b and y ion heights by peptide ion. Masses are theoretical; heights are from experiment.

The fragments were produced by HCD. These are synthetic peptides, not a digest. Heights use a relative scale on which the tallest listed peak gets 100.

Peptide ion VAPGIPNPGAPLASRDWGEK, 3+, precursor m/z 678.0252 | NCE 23
147.113	1	y1
171.113	7	b2
268.166	17	b3
325.187	3	b4
438.271	15	b5
519.256	3	y4
579.799	1	y10++
692.354	9	y13++
749.376	2	y14++
797.902	100	y15++
854.444	2	y16++
882.955	7	y17++
931.481	26	y18++
967.000	1	y19++
1158.590	2	y10

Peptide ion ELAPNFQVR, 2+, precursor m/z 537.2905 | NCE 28
175.119	4	y1
243.134	27	b2
274.187	3	y2
275.161	1	y4++
314.171	6	b3
332.182	1	y5++
380.709	100	y6++
402.246	5	y3
411.224	1	b4
416.227	22	y7++
472.769	1	y8++
525.267	1	b5
549.314	6	y4
663.357	6	y5
672.335	1	b6
760.410	41	y6
831.447	13	y7
944.531	1	y8

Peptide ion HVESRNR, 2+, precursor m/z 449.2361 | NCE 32
175.119	100	y1
237.135	57	b2
380.707	11	y6++
532.295	26	y4
609.310	8	b5
661.338	53	y5
760.406	15	y6

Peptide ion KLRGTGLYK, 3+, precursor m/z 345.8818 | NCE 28
147.113	41	y1
307.193	5	b6++
310.176	21	y2
363.735	7	b7++
397.730	12	y7++
454.272	100	y8++
480.282	7	y4
726.462	14	b7

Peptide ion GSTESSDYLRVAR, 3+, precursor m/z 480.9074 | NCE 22
145.061	8	b2
175.119	1	y1
246.108	1	b3
246.156	1	y2
251.166	1	y4++
307.708	1	y5++
345.224	1	y3
375.151	2	b4
389.240	8	y6++
446.754	3	y7++
490.270	19	y8++
533.786	100	y9++
598.307	56	y10++
648.831	44	y11++
692.347	1	y12++

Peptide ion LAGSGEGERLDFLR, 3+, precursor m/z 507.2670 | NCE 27
175.119	1	y1
185.128	14	b2
242.150	2	b3
329.182	1	b4
410.245	1	y6++
435.271	3	y3
503.277	3	y8++
567.799	1	y9++
596.309	7	y10++
639.826	6	y11++
668.336	100	y12++
703.855	55	y13++

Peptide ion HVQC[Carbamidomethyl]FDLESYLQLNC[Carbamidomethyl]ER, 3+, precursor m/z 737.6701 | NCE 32
175.119	22	y1
237.135	9	b2
289.621	3	y4++
304.162	8	y2
336.650	5	b5++
365.193	8	b3
394.163	11	b6++
410.193	3	y6++
450.705	12	b7++
464.192	20	y3
466.735	3	y7++
515.227	18	b8++
525.224	18	b4
558.743	7	b9++
578.235	75	y4
656.304	2	y10++
672.292	11	b5
691.319	89	y5
787.319	73	b6
817.388	3	b13++
819.378	100	y6
900.403	36	b7
932.462	55	y7
1029.446	23	b8
1095.525	14	y8
1116.478	25	b9
1182.557	17	y9
1279.541	13	b10
1311.600	3	y10
1392.625	7	b11